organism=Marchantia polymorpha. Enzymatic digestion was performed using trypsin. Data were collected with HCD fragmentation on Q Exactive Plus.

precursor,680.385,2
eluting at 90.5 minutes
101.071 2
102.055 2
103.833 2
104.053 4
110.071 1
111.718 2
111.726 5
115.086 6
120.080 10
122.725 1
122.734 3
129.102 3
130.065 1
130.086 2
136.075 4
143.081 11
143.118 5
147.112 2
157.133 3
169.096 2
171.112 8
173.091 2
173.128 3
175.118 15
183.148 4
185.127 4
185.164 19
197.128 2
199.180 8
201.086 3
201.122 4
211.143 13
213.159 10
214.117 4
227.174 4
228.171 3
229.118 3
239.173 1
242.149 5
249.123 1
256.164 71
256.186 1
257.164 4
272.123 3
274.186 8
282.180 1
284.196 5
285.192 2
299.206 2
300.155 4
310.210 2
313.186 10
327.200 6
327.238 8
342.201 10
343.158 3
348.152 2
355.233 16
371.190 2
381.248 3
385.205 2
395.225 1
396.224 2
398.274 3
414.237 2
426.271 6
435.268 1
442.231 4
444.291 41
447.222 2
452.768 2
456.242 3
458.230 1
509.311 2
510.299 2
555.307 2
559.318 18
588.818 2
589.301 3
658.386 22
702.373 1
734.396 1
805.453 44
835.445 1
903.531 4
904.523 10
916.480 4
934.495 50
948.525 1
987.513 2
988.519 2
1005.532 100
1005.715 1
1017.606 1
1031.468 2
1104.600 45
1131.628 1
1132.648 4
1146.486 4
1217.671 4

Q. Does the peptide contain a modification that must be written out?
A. No modification to report.

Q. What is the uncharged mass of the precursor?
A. Neutral mass: 1358.755 Da; formula: (m/z − 1.00728) × 2.

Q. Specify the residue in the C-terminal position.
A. Residue: arginine (R).

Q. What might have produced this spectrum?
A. AAIVAEFVDGIVR
Estimated confidence: secure
Competing matches: -

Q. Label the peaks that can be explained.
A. y(9) = 1005.53; b(3) = 256.16; y(8) = 934.50; y(10) = 1104.60; y(7) = 805.45; y(4) = 444.29; y(6) = 658.39; internal-IV-CO = 185.16; y(5) = 559.32; b(4) = 355.23; y(1) = 175.12; b(2) = 143.08; immonium F = 120.08; internal-IV = 213.16; a(4) = 327.24; internal-VA = 171.11; y(2) = 274.19; a(2) = 115.09; b(5) = 426.27; internal-VA-CO = 143.12; internal-AIV = 284.20; b(9) = 916.48; internal-VAE = 300.16; internal-AI = 185.13; internal-AE = 201.09; a(3) = 228.17; a(5) = 398.27; internal-VDG = 272.12; internal-AI-CO = 157.13; b(6) = 555.31; immonium E = 102.06; internal-AEF = 348.15; y(9)-H2O isotope = 988.52; internal-AE-CO = 173.09; internal-VAEF = 447.22; y(9)-H2O = 987.51; internal-VDGI = 385.21; b(7) = 702.37

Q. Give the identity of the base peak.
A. mz=1005.532; ion=y(9); description=the last 9 residues (AEFVDGIVR), charge 1+

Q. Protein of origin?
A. U4/U6.U5 small nuclear ribonucleoprotein 27kDa protein domain-containing protein (AXG93_731s1230, A0A176VNT4), residues 228 to 240.